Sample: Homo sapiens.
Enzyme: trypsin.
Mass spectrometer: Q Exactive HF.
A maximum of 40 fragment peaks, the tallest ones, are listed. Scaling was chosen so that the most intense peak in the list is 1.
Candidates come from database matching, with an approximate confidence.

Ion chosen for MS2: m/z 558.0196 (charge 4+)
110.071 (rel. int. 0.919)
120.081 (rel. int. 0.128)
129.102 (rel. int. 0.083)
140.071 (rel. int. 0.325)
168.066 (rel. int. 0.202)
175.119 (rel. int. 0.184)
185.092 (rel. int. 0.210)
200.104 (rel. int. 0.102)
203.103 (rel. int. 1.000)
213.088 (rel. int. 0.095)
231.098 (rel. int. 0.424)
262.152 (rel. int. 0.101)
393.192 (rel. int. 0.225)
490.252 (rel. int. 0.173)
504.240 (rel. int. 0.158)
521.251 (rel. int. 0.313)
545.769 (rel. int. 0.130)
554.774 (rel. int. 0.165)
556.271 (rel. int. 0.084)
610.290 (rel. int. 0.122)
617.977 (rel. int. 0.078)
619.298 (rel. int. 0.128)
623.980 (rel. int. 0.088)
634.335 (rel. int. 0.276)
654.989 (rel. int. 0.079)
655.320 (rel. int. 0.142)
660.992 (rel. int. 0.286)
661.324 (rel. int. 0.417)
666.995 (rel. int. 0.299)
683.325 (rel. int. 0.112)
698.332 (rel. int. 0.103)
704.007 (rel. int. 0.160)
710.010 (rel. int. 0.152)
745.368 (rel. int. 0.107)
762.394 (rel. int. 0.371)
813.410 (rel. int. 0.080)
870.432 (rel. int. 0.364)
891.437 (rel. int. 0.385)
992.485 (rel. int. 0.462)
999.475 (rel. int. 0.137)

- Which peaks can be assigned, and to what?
    175.12 y1 +R
  262.15 y2 +S
  393.19 y3 +M
  521.25 y4 +Q
  634.34 y5 +L
  762.39 y6 +Q
  891.44 y7 +E
  992.49 y8 +T
  623.98 y16^3+
  667.00 y17^3+ +E
  710.01 y18^3+ +E
  231.10 b2 +TE
  619.30 b11^2+
  745.37 y6-17
  556.27 y9-18^2+
  213.09 b2-18
  610.29 b11-18^2+
  203.10 a2
  110.07 imm H

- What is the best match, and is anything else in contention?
  TEELN(deam)REVAGHTEQLQMSR
P(correct): 0.85

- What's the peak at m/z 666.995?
  What appears at m/z 666.995 is y17^3+, namely the last 17 residues (ELNREVAGHTEQLQMSR), charge 3+.

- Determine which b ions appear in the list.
  b2 and b11.

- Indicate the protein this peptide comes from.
  Keratin, type I cytoskeletal 19 (KRT19, P08727), residues 275 to 293.

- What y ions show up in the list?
  y1, y2, y3, y4, y5, y6, y7, y8, y16, y17 and y18.